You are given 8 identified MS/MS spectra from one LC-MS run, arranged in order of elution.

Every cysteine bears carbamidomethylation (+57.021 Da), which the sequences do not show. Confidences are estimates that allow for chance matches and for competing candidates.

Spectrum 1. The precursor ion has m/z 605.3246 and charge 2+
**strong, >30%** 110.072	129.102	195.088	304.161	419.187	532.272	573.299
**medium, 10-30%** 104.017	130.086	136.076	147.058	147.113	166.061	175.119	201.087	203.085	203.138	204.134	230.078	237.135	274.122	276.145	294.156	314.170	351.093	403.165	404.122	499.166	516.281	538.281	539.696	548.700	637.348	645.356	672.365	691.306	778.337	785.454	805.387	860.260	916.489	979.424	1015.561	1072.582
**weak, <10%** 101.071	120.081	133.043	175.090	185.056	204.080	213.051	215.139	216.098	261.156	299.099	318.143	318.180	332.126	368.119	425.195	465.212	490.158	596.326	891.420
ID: HGVMLVGPTGGGK 99%
Molecular formula: C52H88N16O15S | Matched intensity: 44% | Order not shown by the fragments: P8-T9
Peaks accounted for: 147.113 -> y1, 204.134 -> y2, 261.156 -> y3, 318.180 -> y4, 516.281 -> y6, 573.299 -> y7, 672.365 -> y8, 785.454 -> y9, 916.489 -> y10, 1015.561 -> y11, 1072.582 -> y12, 195.088 -> b2, 294.156 -> b3, 425.195 -> b4, 538.281 -> b5, 637.348 -> b6, 532.272 -> b12^2+, 129.102 -> y1-H2O, 130.086 -> y1-NH3, 276.145 -> b3-H2O, 596.326 -> precursor-H2O^2+, 216.098 -> int(TGG), 110.072 -> imm H

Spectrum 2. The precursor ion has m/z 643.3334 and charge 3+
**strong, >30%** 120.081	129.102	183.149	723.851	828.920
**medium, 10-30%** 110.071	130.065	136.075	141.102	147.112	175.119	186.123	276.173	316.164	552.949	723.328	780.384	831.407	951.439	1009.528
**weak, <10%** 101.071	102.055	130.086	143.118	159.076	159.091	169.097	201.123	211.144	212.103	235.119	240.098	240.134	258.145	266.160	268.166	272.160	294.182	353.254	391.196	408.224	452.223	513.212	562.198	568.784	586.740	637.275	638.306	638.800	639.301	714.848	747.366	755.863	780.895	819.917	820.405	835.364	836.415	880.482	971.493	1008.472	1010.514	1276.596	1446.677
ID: TGIPIGLSSSYSHSHKEK 90%
Molecular formula: C84H134N24O28 | Matched intensity: 46% | Order not shown by the fragments: T1-G2, P4-I5, G6-L7, S8-E17
Peaks accounted for: 147.112 -> y1, 1276.596 -> y11, 638.800 -> y11^2+, 723.851 -> y13^2+, 828.920 -> y15^2+, 552.949 -> y15^3+, 159.076 -> b2, 272.160 -> b3, 129.102 -> y1-H2O, 130.086 -> y1-NH3, 258.145 -> y2-H2O, 714.848 -> y13-H2O^2+, 819.917 -> y15-H2O^2+, 820.405 -> y15-NH3^2+, 268.166 -> int(GIP), 102.055 -> imm E, 110.071 -> imm H, 136.075 -> imm Y, 639.301 -> y11^2+ M+1

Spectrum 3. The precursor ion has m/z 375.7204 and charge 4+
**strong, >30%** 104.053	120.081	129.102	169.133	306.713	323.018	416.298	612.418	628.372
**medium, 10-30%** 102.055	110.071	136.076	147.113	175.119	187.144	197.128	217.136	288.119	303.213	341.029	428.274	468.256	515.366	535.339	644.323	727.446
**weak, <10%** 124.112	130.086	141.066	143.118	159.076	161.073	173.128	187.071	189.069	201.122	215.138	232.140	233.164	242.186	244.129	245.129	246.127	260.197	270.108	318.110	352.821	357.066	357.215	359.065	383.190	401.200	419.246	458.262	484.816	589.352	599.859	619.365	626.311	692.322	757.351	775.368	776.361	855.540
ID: IMGETLKDPVIKR 99%
Molecular formula: C66H118N18O19S | Matched intensity: 58% | Order not shown by the fragments: I1-M2
Peaks accounted for: 175.119 -> y1, 303.213 -> y2, 416.298 -> y3, 515.366 -> y4, 612.418 -> y5, 306.713 -> y5^2+, 727.446 -> y6, 855.540 -> y7, 428.274 -> y7^2+, 484.816 -> y8^2+, 535.339 -> y9^2+, 599.859 -> y10^2+, 628.372 -> y11^2+, 419.246 -> y11^3+, 245.129 -> b2, 619.365 -> y11-H2O^2+, 217.136 -> a2, 159.076 -> int(GE-CO), 161.073 -> int(MG-CO), 169.133 -> int(PV-CO), 187.071 -> int(GE), 187.144 -> int(TL-CO), 189.069 -> int(MG), 197.128 -> int(PV), 215.138 -> int(TL), 242.186 -> int(LK), 244.129 -> int(KD), 270.108 -> int(GET-H2O), 288.119 -> int(GET), 318.110 -> int(MGE), 357.215 -> int(LKD), 401.200 -> int(GETL), 458.262 -> int(TLKD), 102.055 -> imm E, 104.053 -> imm M

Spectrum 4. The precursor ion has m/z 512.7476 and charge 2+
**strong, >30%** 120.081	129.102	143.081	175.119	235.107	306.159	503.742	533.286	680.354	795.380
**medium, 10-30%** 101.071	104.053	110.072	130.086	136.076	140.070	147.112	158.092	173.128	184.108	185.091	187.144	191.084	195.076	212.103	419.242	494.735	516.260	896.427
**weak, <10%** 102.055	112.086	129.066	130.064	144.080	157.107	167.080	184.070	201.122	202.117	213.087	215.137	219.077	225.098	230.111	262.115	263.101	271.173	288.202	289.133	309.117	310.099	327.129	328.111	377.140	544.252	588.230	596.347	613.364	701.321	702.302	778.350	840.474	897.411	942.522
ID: QTDFNLMR 99%
Molecular formula: C43H69N13O14S | Matched intensity: 58% | Order not shown by the fragments: none
Peaks accounted for: 175.119 -> y1, 306.159 -> y2, 419.242 -> y3, 533.286 -> y4, 680.354 -> y5, 795.380 -> y6, 896.427 -> y7, 230.111 -> b2, 157.107 -> y1-H2O, 158.092 -> y1-NH3, 289.133 -> y2-NH3, 516.260 -> y4-NH3, 778.350 -> y6-NH3, 212.103 -> b2-H2O, 213.087 -> b2-NH3, 327.129 -> b3-H2O, 328.111 -> b3-NH3, 701.321 -> b6-H2O, 702.302 -> b6-NH3, 101.071 -> a1, 202.117 -> a2, 503.742 -> precursor-H2O^2+, 235.107 -> int(DF-CO), 263.101 -> int(DF), 104.053 -> imm M, 112.086 -> imm R-NH3, 120.081 -> imm F

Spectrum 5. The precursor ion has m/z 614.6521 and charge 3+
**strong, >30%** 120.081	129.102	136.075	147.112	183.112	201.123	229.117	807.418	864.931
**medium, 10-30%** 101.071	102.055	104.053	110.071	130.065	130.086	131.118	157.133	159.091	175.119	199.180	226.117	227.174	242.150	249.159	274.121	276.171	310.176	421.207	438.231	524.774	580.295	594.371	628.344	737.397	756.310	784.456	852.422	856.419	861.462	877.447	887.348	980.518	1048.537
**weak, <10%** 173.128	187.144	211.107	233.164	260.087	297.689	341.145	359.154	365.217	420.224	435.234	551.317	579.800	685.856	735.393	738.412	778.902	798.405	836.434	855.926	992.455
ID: LDGSVDFKKN(deam)WIQYK 99%
Molecular formula: C86H128N20O25 | Matched intensity: 63% | Order not shown by the fragments: F7-K8
Peaks accounted for: 147.112 -> y1, 310.176 -> y2, 438.231 -> y3, 551.317 -> y4, 737.397 -> y5, 852.422 -> y6, 980.518 -> y7, 628.344 -> y9^2+, 685.856 -> y10^2+, 735.393 -> y11^2+, 778.902 -> y12^2+, 807.418 -> y13^2+, 864.931 -> y14^2+, 229.117 -> b2, 129.102 -> y1-H2O, 130.086 -> y1-NH3, 420.224 -> y3-H2O, 421.207 -> y3-NH3, 798.405 -> y13-H2O^2+, 855.926 -> y14-H2O^2+, 856.419 -> y14-NH3^2+, 211.107 -> b2-H2O, 201.123 -> a2, 242.150 -> int(IQ), 260.087 -> int(DGS), 276.171 -> int(FK), 359.154 -> int(DGSV), 101.071 -> imm Q, 120.081 -> imm F, 136.075 -> imm Y, 159.091 -> imm W

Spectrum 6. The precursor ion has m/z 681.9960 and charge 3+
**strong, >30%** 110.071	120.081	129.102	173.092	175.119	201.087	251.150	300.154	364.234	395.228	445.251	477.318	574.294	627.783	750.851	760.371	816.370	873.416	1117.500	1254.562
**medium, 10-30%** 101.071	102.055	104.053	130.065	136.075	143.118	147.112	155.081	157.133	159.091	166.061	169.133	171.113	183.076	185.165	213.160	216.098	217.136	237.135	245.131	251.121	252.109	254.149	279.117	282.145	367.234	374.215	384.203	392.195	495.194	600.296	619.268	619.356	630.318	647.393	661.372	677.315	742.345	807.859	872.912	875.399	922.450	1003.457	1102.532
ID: EAVLMFVHNQDWEAAQR 99%
Molecular formula: C90H134N26O27S | Matched intensity: 73% | Order not shown by the fragments: E1-A2, A15-Q16
Peaks accounted for: 175.119 -> y1, 374.215 -> y3, 445.251 -> y4, 574.294 -> y5, 760.371 -> y6, 875.399 -> y7, 1003.457 -> y8, 1117.500 -> y9, 1254.562 -> y10, 627.783 -> y10^2+, 677.315 -> y11^2+, 750.851 -> y12^2+, 816.370 -> y13^2+, 872.912 -> y14^2+, 922.450 -> y15^2+, 201.087 -> b2, 300.154 -> b3, 619.268 -> y10-NH3^2+, 742.345 -> y12-NH3^2+, 807.859 -> y13-NH3^2+, 183.076 -> b2-H2O, 282.145 -> b3-H2O, 395.228 -> b4-H2O, 102.055 -> a1, 173.092 -> a2, 143.118 -> int(AV-CO), 171.113 -> int(AV), 185.165 -> int(VL-CO), 213.160 -> int(VL), 217.136 -> int(LM-CO), 237.135 -> int(VH), 245.131 -> int(LM), 251.121 -> int(MF-CO), 252.109 -> int(HN), 279.117 -> int(MF), 384.203 -> int(FVH), 495.194 -> int(HNQD), 101.071 -> imm Q, 104.053 -> imm M, 110.071 -> imm H, 120.081 -> imm F, 159.091 -> imm W, 873.416 -> y14^2+ M+1

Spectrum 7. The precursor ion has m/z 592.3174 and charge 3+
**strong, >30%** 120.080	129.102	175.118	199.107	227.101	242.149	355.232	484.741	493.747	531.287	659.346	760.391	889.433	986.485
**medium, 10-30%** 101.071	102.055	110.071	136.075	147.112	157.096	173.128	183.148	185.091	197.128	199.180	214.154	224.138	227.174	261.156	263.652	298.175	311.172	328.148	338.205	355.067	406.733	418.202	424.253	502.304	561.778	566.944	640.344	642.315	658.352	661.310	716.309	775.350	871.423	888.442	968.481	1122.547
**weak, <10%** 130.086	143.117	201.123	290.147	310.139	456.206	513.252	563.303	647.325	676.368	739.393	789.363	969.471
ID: QLIFSSIPETQIQDR 99%
Molecular formula: C78H127N21O26 | Matched intensity: 69% | Order not shown by the fragments: Q1-L2
Peaks accounted for: 175.118 -> y1, 290.147 -> y2, 418.202 -> y3, 531.287 -> y4, 659.346 -> y5, 760.391 -> y6, 889.433 -> y7, 986.485 -> y8, 493.747 -> y8^2+, 242.149 -> b2, 355.232 -> b3, 502.304 -> b4, 676.368 -> b6, 642.315 -> y5-NH3, 871.423 -> y7-H2O, 968.481 -> y8-H2O, 484.741 -> y8-H2O^2+, 224.138 -> b2-H2O, 338.205 -> b3-NH3, 658.352 -> b6-H2O, 101.071 -> a1, 214.154 -> a2, 173.128 -> int(SI-CO), 199.107 -> int(PE-CO), 199.180 -> int(LI-CO), 201.123 -> int(SI), 227.101 -> int(PE), 227.174 -> int(LI), 298.175 -> int(SIP), 310.139 -> int(PET-H2O), 328.148 -> int(PET), 456.206 -> int(PETQ), 102.055 -> imm E, 120.080 -> imm F

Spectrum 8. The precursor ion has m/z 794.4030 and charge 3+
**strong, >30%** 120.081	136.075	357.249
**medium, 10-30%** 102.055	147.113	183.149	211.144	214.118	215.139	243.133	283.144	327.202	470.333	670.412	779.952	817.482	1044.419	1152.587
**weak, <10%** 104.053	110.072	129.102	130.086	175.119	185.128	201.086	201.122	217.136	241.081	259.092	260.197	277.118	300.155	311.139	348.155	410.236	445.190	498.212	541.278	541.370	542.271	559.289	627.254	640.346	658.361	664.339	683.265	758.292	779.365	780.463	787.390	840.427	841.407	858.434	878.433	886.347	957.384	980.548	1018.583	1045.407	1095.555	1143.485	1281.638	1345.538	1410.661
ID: VNLMTVEALEEGDYFEAIPLK 99%
Molecular formula: C108H169N23O35S | Matched intensity: 79% | Order not shown by the fragments: V1-N2, M4-T5, G12-D13
Peaks accounted for: 147.113 -> y1, 260.197 -> y2, 357.249 -> y3, 470.333 -> y4, 541.370 -> y5, 670.412 -> y6, 817.482 -> y7, 980.548 -> y8, 1152.587 -> y10, 1281.638 -> y11, 1410.661 -> y12, 214.118 -> b2, 327.202 -> b3, 559.289 -> b5, 658.361 -> b6, 787.390 -> b7, 858.434 -> b8, 129.102 -> y1-H2O, 130.086 -> y1-NH3, 541.278 -> b5-H2O, 640.346 -> b6-H2O, 840.427 -> b8-H2O, 841.407 -> b8-NH3, 183.149 -> int(IP-CO), 185.128 -> int(AL), 201.086 -> int(EA), 201.122 -> int(TV), 211.144 -> int(IP), 215.139 -> int(LE-CO), 241.081 -> int(EE-H2O), 243.133 -> int(LE), 259.092 -> int(EE), 277.118 -> int(FE), 283.144 -> int(YF-CO), 300.155 -> int(VEA), 311.139 -> int(YF), 348.155 -> int(FEA), 102.055 -> imm E, 104.053 -> imm M, 120.081 -> imm F, 136.075 -> imm Y

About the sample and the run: The biological source of the sample is Homo sapiens. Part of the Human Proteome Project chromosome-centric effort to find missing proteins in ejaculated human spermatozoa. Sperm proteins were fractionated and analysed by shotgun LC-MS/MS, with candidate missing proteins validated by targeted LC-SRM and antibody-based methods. Cleaved with trypsin. Precursors were fragmented using HCD.